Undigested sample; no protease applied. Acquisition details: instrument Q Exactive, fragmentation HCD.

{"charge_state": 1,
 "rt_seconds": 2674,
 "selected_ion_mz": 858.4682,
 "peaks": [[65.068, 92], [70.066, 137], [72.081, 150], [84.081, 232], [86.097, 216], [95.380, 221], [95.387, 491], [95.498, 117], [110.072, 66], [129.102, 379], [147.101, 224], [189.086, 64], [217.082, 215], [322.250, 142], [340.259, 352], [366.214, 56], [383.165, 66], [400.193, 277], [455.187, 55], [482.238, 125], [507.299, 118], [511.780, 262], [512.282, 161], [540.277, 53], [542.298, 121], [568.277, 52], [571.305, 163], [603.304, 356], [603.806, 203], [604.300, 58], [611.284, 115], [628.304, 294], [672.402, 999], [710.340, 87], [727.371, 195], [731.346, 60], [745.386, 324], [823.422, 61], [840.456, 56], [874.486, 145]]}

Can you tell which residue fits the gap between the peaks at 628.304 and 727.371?
A difference of 99.067 is observed; it matches valine (V), residue mass 99.068.

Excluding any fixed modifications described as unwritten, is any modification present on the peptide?
No.

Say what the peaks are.
72.08 imm V, 86.10 imm L/I, 383.17 b_4-NH3+, 400.19 b_4+, 482.24 b_5-NH3+, 611.28 b_6-NH3+, 628.30 b_6+, 672.40 y_6+, 710.34 b_7-NH3+, 727.37 b_7+, 840.46 p-H2O+

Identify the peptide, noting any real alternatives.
{"GEGRVEVL": 0.99}